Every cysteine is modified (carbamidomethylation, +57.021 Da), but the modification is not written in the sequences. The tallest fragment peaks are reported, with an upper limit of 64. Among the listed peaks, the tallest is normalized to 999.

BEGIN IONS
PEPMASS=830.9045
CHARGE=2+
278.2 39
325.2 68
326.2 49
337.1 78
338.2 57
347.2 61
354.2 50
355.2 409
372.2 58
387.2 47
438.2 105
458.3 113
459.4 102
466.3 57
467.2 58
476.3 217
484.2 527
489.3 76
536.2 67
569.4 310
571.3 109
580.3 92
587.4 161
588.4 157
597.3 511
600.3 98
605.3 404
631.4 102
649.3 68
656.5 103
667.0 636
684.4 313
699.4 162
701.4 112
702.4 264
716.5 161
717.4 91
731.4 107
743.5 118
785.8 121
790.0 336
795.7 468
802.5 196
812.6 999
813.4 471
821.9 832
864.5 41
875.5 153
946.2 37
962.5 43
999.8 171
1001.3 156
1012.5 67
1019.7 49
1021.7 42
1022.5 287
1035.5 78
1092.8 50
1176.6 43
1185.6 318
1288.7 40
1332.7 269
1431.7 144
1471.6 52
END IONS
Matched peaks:
* 355.2 = y3 +TVK(+8)
* 631.4 = y5 +YL
* 875.5 = y7 +ED
* 438.2 = y7++
* 1022.5 = y8 +M(ox)
* 1185.6 = y9 +Y
* 1332.7 = y10 +F
* 667.0 = y10++
* 1431.7 = y11 +V
* 716.5 = y11++
* 476.3 = b4
* 458.3 = b4-H2O
* 1012.5 = b8-H2O
* 1176.6 = b9-NH3
* 1288.7 = b10-H2O
* 821.9 = prec-H2O++
Ranking:
#1 QTVFYM(ox)EDYLTVK(+8)	almost certain, 99%
Modified residues: oxidation on M6 and a heavy SILAC label on K13
Formula: C70[13C]6H113N13[15N]2O24S
Calculated monoisotopic mass: 1659.7946 Da
Cleavages seen: 7 of 12
Protein: Protein arginine N-methyltransferase 1 (PRMT1, Q99873)
Position in protein: 314-326
Species: Homo sapiens

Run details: The sample was obtained from Homo sapiens. Affinity purification coupled to triple SILAC quantification was used to map the interactomes of the box H/ACA RNP core proteins NHP2 and GAR1 in human cells, to identify assembly intermediates and associated factors. GFP-tagged baits were induced for 3 h in stable cell lines, and GFP-Trap immunoprecipitates from differently labelled control and bait cells were pooled and analysed together. Sample details: strain: HEK293 Flp-In T-REx; material: GFP-Trap immunoprecipitate from whole-cell extract; treatment: doxycycline induction of GFP-tagged bait; time: 3 h induction; extract: SDS-PAGE gel slices, in-gel trypsin digest; mixed silac conditions: parental control cells (light), GFP-NHP2 (medium), GFP-GAR1 (heavy). The protease used was trypsin. The mass spectrometer used for acquisition was LTQ Orbitrap Elite. Fragment tolerance: 0.5 m/z.